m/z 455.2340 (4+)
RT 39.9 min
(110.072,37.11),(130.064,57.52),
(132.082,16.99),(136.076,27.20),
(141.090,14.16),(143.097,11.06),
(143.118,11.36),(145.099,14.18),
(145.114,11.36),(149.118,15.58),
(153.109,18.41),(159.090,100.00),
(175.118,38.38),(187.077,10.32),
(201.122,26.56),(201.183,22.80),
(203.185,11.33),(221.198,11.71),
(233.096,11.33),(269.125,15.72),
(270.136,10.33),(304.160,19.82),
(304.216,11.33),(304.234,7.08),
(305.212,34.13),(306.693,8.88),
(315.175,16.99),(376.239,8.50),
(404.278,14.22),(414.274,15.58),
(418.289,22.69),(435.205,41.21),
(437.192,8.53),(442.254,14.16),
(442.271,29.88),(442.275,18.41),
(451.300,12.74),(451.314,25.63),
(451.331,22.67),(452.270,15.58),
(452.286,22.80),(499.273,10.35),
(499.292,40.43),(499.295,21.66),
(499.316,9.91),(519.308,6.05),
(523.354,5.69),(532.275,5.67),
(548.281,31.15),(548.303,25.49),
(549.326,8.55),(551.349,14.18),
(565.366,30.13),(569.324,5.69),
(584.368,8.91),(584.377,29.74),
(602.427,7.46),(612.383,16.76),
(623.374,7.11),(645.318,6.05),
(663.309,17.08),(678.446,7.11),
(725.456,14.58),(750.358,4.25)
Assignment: [iTRAQ8plex]-HGIIEDWDLMER - confident
Calculated monoisotopic mass: 1816.9085 Da
Bonds covered: 9 of 11
Protein match: Actin related protein 3B (ACTR3B, A0ABI7VR46)
Organism: Felis catus
Observed mass: 1816.907 Da
Residues the ladder does not order: E5-W7
Annotated peaks:
(110.072,37.11) = imm(H),(130.064,57.52) = ?,
(132.082,16.99) = ?,(136.076,27.20) = ?,
(141.090,14.16) = ?,(143.097,11.06) = ?,
(143.118,11.36) = ?,(145.099,14.18) = ?,
(145.114,11.36) = ?,(149.118,15.58) = ?,
(153.109,18.41) = ?,(159.090,100.00) = imm(W),
(175.118,38.38) = y1,(187.077,10.32) = ?,
(201.122,26.56) = ?,(201.183,22.80) = ?,
(203.185,11.33) = ?,(221.198,11.71) = ?,
(233.096,11.33) = ?,(269.125,15.72) = ?,
(270.136,10.33) = ?,(304.160,19.82) = y2,
(304.216,11.33) = ?,(304.234,7.08) = ?,
(305.212,34.13) = intact tag,(306.693,8.88) = b3++,
(315.175,16.99) = ?,(376.239,8.50) = ?,
(404.278,14.22) = ?,(414.274,15.58) = a1,
(418.289,22.69) = ?,(435.205,41.21) = y3,
(437.192,8.53) = ?,(442.254,14.16) = ?,
(442.271,29.88) = b1,(442.275,18.41) = ?,
(451.300,12.74) = ?,(451.314,25.63) = ?,
(451.331,22.67) = ?,(452.270,15.58) = ?,
(452.286,22.80) = ?,(499.273,10.35) = ?,
(499.292,40.43) = b2,(499.295,21.66) = ?,
(499.316,9.91) = ?,(519.308,6.05) = ?,
(523.354,5.69) = ?,(532.275,5.67) = ?,
(548.281,31.15) = y4,(548.303,25.49) = ?,
(549.326,8.55) = ?,(551.349,14.18) = ?,
(565.366,30.13) = ?,(569.324,5.69) = ?,
(584.368,8.91) = ?,(584.377,29.74) = a3,
(602.427,7.46) = ?,(612.383,16.76) = b3,
(623.374,7.11) = ?,(645.318,6.05) = ?,
(663.309,17.08) = y5,(678.446,7.11) = ?,
(725.456,14.58) = b4,(750.358,4.25) = ?

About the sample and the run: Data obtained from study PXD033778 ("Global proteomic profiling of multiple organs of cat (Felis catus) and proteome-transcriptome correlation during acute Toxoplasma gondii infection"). The sample is from Felis catus. Sample conditions: time: 7 days post-infection. enzyme=trypsin. The instrument in this experiment was TripleTOF 5600.